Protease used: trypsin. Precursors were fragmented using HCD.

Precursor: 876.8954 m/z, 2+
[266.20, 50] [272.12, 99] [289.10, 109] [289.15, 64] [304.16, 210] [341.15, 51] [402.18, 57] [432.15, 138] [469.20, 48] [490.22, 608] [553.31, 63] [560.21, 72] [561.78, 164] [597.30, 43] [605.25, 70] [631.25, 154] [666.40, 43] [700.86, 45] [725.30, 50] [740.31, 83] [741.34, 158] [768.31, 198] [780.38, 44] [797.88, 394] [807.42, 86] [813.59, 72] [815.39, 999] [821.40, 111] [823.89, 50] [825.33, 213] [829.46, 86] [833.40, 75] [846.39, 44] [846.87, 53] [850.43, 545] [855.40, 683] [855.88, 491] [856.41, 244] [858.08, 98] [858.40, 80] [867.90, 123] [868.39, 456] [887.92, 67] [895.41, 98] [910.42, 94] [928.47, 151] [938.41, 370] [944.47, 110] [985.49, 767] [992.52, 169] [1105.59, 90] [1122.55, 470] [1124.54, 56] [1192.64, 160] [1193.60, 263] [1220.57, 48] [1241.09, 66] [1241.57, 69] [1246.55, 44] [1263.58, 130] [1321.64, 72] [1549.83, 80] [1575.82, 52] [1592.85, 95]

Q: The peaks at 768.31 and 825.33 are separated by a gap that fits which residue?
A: A gap of 57.02 fits glycine (G), residue mass 57.02.

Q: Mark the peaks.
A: b_2 = 272.12 | C(cam)Q internal = 289.10 | y_2 = 304.16 | LC(cam)Q internal = 402.18 | b_3 = 432.15 | y_4 = 490.22 | b_4 = 560.21 | y_10++ = 561.78 | y_11++ = 597.30 | y_5 = 605.25 | b_5 = 631.25 | a_6 = 740.31 | y_13++ = 741.34 | b_6 = 768.31 | y_14++ = 797.88 | y_7 = 815.39 | b_7 = 825.33 | p-H2O++ = 867.90 | p-NH3++ = 868.39 | a_8 = 910.42 | y_8 = 928.47 | b_8 = 938.41 | y_9 = 985.49 | y_10 = 1122.55 | y_11 = 1193.60 | b_11-NH3 = 1246.55 | b_11 = 1263.58 | y_12 = 1321.64

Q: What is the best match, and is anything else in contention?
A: (carb)-DLC(cam)QAHGLPLDGEER
Assignment confidence: very high